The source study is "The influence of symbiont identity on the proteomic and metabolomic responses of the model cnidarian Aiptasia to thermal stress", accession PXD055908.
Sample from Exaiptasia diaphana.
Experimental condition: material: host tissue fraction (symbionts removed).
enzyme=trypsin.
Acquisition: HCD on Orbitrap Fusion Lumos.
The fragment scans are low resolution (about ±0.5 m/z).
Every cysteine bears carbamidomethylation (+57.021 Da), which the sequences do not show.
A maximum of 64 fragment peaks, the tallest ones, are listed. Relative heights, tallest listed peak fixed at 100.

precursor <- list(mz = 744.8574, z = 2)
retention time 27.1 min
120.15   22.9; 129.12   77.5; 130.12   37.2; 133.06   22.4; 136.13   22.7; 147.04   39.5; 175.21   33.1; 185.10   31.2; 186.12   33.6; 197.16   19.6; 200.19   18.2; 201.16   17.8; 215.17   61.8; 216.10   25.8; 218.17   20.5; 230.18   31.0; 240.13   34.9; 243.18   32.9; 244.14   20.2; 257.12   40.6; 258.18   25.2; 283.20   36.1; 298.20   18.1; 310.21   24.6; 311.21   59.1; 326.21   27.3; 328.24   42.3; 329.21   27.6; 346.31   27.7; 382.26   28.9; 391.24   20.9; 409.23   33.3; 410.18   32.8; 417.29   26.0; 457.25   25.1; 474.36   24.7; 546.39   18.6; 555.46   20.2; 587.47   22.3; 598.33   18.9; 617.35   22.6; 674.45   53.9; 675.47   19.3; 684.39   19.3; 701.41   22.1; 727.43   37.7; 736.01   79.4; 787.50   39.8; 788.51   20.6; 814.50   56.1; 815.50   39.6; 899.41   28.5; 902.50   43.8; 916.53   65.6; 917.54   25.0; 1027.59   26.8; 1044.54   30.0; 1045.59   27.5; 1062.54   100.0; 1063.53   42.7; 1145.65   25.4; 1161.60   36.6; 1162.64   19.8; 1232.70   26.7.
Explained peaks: 147.04 [y1 +K], 417.29 [y4 +NGV], 546.39 [y5 +E], 617.35 [y6 +A], 674.45 [y7 +G], 787.50 [y8 +L], 902.50 [y9 +D], 1062.54 [y10 +C], 1161.60 [y11 +V], 1232.70 [y12 +A], 186.12 [b2 +QG], 257.12 [b3 +A], 328.24 [b4 +A], 129.12 [y1-H2O], 240.13 [b3-NH3], 310.21 [b4-H2O], 311.21 [b4-NH3], 409.23 [b5-H2O], 684.39 [b7-H2O], 736.01 [precursor-H2O^2], 675.47 [y7 iso1], 788.51 [y8 iso1], 1063.53 [y10 iso1], 1162.64 [y11 iso1]
Call: QGAAVCDLGAENGVK
Match probability: 0.99
PTMs: only the fixed ones
Chemical formula: C60H101N19O23S
Calculated mass: 1487.7038 Da
Precursor mass error: -2.4 ppm
Order taken from the database: Q1-G2, N12-V14